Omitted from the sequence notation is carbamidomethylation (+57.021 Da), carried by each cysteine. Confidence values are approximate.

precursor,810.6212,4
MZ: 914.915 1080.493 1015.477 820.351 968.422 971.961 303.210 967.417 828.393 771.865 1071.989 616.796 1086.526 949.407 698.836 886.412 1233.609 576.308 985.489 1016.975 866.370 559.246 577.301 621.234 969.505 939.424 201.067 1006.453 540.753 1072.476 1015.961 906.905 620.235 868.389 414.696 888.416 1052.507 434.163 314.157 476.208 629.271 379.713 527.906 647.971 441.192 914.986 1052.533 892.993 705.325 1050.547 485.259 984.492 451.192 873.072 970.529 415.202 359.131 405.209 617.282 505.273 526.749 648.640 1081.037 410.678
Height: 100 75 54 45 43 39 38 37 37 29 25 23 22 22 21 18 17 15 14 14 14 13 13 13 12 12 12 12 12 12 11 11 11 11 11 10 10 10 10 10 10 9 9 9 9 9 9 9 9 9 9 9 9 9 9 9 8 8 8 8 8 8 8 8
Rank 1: TVQTM[Oxidation]GADFIMSLGDNFYFTGVHDASDKR
Probability correct: 0.99
Other candidates: none
Calculated mass: 3238.4699 Da
Measured neutral mass: 3238.456 Da
Residues whose order the peaks leave open: T1-M5, G6-A7, M11-S12, D15-N16, F17-Y18, F19-T20, G21-V22, H23-D24, S26-D27, K28-R29
Peak identities: y2+ (303.210), y7++ (414.696), GDNF internal (434.163), y4+ (505.273), b5-H2O+ (559.246), y5+ (576.308), y11++ (616.796), y17+++ (647.971), b7+ (705.325), y13++ (771.865), b8+ (820.351), y7+ (828.393), y15++ (886.412), y24+++ (888.416), y16++ (914.915), a9+ (939.424), b9-H2O+ (949.407), b9+ (967.417), b9+ isotope (968.422), y9+ (984.492), y18-NH3++ (1006.453), a10+ (1052.507), y19-NH3++ (1071.989), b10+ (1080.493)

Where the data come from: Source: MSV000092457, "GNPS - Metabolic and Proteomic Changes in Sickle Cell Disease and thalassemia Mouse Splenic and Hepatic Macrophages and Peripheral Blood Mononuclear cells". The sample analysed here came from Mus musculus. Recorded for this sample: material: spleen macrophages; health: beta-thalassemia; genotype: Hbbth3/+ (heterozygous beta1/beta2 globin deletion). Digestion of the proteins employed trypsin. Instrument of acquisition: timsTOF Pro 2.